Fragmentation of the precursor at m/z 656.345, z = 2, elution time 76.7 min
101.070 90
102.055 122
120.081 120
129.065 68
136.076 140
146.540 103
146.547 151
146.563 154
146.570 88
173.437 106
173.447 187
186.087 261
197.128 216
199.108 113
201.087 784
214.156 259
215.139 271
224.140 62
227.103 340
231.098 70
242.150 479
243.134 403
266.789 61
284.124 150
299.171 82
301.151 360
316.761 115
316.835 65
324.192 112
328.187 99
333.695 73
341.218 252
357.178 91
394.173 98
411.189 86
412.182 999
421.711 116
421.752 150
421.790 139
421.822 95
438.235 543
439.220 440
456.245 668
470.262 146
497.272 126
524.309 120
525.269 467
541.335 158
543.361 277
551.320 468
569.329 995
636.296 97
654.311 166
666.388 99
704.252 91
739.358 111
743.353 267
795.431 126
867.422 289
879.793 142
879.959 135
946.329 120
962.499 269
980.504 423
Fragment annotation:
internal-PEGQ	412.182
b5+	569.329
y2-H2O+	201.087
b4+	456.245
b4-H2O+	438.235
b2+	242.150
b5-H2O+	551.320
internal-PEGQL	525.269
b4-NH3+	439.220
b9+	980.504
internal-LE	243.134
internal-PE	227.103
internal-LE-CO	215.139
b9-H2O+	962.499
y7+	743.353
internal-GQ	186.087
a2+	214.156
b3+	341.218
internal-PEGQLE	654.311
a5+	541.335
internal-PEG	284.124
b7+	795.431
imm. E	102.055
internal-PE-CO	199.108
b3-NH3+	324.192
b6+	666.388
internal-LVD	328.187
a1+	101.070
internal-GQL	299.171
b2-H2O+	224.140
Likeliest peptide: QLVDIPEGQLEA (secure)
Elemental formula: C57H94N14O21 | Calculated monoisotopic mass: 1310.6718 Da | Matched intensity: 69% | Bonds covered: 7 of 11 | From protein: Sulfhydryl oxidase 1 (QSOX1, O00391) | Taxon: Homo sapiens | Measured neutral mass: 1310.675 Da | Order taken from the database: Q1-L2, G8-Q9, L10-A12

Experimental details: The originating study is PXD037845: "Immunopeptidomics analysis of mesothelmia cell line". Sample organism: Homo sapiens. Measurement was carried out with no protease digestion. The instrument was Orbitrap Fusion.